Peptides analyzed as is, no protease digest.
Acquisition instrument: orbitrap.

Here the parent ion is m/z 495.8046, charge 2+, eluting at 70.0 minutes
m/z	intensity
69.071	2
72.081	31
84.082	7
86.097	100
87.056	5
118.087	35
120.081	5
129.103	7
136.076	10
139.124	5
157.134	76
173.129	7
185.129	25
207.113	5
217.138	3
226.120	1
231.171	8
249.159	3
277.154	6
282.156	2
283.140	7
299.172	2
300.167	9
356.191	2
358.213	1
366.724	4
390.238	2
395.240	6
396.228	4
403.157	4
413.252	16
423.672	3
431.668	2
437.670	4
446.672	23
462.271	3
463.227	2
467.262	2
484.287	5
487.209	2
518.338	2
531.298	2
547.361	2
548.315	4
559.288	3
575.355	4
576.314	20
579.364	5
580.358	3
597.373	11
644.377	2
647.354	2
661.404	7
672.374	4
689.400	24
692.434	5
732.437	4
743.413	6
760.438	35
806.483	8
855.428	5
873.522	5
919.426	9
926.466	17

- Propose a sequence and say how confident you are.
  ALNGKLYIV
Est. probability: 99%

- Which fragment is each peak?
  imm(V) (72.081) | imm(K-NH3) (84.082) | imm(L/I) (86.097) | imm(N) (87.056) | y(1)+ (118.087) | imm(Y) (136.076) | a(2)+ (157.134) | b(2)+ (185.129) | y(2)+ (231.171) | internal LY-CO (249.159) | internal LY (277.154) | b(3)+ (299.172) | internal NGK (300.167) | b(4)+ (356.191) | internal LYI (390.238) | internal LNGK (413.252) | internal GKLY (462.271) | b(5)-NH3+ (467.262) | b(5)+ (484.287) | internal KLYI (518.338) | b(6)-H2O+ (579.364) | b(6)+ (597.373) | y(6)+ (692.434) | b(7)-NH3+ (743.413) | b(7)+ (760.438) | y(7)+ (806.483) | b(8)+ (873.522)

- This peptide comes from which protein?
  Influenza virus NS1A-binding protein (IVNS1ABP, Q9Y6Y0), residues 460 to 468.